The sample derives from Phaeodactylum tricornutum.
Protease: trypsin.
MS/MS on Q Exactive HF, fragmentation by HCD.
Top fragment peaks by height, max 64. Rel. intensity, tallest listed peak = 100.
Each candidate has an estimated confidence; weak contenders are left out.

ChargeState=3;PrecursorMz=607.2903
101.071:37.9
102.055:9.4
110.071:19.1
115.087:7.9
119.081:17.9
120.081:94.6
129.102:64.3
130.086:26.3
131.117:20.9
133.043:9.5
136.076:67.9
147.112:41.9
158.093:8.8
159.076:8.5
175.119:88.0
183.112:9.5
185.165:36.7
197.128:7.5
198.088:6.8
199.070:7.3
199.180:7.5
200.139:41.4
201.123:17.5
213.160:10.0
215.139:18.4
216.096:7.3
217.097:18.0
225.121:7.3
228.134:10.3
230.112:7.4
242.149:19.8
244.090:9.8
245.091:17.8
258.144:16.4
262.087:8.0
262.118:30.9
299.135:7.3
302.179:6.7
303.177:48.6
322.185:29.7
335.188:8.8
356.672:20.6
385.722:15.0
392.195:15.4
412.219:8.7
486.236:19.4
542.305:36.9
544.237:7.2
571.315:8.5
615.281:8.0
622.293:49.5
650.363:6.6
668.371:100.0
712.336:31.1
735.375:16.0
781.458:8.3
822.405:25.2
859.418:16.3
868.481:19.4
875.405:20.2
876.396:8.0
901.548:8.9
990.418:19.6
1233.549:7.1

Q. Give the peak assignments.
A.
| m/z | ion |
|---|---|
| 175.119 | y1 |
| 615.281 | y5 |
| 712.336 | y6 |
| 356.672 | y6(2+) |
| 875.405 | y7 |
| 990.418 | y8 |
| 1233.549 | y11 |
| 213.160 | b2 |
| 158.093 | y1-17 |
| 185.165 | a2 |
| 258.144 | int ISG |
| 102.055 | imm(E) |
| 110.071 | imm(H) |
| 133.043 | imm(C(cam)) |
| 136.076 | imm(Y) |

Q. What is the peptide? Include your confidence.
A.
- VLTC(cam)ISGVDYPESSHR: 0.99

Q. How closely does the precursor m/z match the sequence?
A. Theory gives m/z 607.2930; the error is then -4.4 ppm.

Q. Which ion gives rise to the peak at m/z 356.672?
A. The m/z 356.672 peak is y6(2+), meaning the last 6 residues (PESSHR), charge 2+.

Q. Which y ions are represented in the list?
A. y1, y5, y6, y7, y8 and y11.

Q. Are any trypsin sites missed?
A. Zero.